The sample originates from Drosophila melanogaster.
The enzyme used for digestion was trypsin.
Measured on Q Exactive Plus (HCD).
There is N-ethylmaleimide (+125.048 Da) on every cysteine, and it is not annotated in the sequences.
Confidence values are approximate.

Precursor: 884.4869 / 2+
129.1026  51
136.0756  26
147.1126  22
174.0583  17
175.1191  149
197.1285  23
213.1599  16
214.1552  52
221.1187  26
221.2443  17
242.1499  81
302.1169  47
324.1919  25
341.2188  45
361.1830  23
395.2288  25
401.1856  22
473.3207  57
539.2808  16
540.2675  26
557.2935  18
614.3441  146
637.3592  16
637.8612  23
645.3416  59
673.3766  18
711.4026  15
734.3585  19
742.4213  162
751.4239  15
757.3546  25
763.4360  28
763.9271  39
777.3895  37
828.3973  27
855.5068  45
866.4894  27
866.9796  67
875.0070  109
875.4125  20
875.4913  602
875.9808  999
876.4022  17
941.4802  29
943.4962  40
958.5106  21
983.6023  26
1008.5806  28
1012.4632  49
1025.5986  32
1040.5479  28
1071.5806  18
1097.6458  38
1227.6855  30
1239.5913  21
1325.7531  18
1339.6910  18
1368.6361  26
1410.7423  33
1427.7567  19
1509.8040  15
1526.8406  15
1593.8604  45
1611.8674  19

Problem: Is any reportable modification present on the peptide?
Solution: None to report.

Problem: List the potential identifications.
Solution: QLVAEGLVLAEQRGER
Estimated confidence: very high

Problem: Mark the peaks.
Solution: y1 (175.12), y3 (361.18), y5 (645.34), y8 (958.51), y11 (1227.69), y11(2+) (614.34), y13 (1427.76), y14 (1526.84), y14(2+) (763.93), b2 (242.15), b3 (341.22), b7 (711.40), b15 (1593.86), y6-17 (757.35), y7-17 (828.40), y8-17 (941.48), y9-17 (1040.55), y12-17 (1339.69), y13-17 (1410.74), y14-17 (1509.80), b3-17 (324.19), b4-17 (395.23), a2 (214.16), precursor-18(2+) (875.49), precursor-17(2+) (875.98), LV internal (213.16)

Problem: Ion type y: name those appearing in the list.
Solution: y1, y3, y5, y8, y11, y13 and y14.

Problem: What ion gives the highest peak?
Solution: That peak, m/z 875.9808, is precursor-17(2+): the whole peptide after loss of ammonia.